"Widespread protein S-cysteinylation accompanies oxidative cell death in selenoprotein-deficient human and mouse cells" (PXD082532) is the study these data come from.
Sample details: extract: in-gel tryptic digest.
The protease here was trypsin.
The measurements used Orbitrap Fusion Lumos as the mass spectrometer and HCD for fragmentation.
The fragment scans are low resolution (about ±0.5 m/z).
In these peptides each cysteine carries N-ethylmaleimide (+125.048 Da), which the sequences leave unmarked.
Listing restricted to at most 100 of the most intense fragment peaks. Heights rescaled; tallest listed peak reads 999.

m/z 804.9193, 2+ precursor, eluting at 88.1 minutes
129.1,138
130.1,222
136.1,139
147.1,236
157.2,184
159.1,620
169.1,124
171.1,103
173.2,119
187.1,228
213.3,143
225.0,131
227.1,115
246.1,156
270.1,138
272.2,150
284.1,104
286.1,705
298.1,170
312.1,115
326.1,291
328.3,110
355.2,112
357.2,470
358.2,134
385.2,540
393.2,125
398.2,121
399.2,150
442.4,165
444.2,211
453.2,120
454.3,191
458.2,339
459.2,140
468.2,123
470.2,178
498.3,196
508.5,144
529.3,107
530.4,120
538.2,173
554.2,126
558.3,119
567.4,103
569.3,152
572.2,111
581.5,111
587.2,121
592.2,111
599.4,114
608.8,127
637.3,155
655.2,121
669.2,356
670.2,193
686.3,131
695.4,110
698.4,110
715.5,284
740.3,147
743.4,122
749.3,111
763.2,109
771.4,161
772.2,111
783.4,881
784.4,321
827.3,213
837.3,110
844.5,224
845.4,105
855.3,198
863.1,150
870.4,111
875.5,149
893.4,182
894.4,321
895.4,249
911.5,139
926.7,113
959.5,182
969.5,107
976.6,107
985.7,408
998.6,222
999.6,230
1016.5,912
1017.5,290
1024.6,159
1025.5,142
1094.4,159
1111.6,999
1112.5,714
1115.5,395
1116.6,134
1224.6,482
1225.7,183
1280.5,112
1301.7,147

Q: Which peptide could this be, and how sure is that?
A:
* LGDVISIQPCPDVK: 99%

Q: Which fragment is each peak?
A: y1+ at 147.1; y2+ at 246.1; y4+ at 458.2; y5+ at 686.3; y6+ at 783.4; y7+ at 911.5; y8+ at 1024.6; y9+ at 1111.6; y10+ at 1224.6; b2+ at 171.1; b3+ at 286.1; b4+ at 385.2; b5+ at 498.3; b7+ at 698.4; y1-H2O+ at 129.1; y7-H2O+ at 893.4; b6-H2O+ at 567.4; a5+ at 470.2; y4+ iso1 at 459.2; y6+ iso1 at 784.4; y9+ iso1 at 1112.5; y10+ iso1 at 1225.7

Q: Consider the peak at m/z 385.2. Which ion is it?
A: m/z 385.2 is identified as b4+, representing the first 4 residues (LGDV), charge 1+.

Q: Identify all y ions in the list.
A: y1, y2, y4, y5, y6, y7, y8, y9 and y10.

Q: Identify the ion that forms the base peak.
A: m/z 1111.6 = y9+; the last 9 residues (SIQPCPDVK), charge 1+.

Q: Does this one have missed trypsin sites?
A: No site was missed.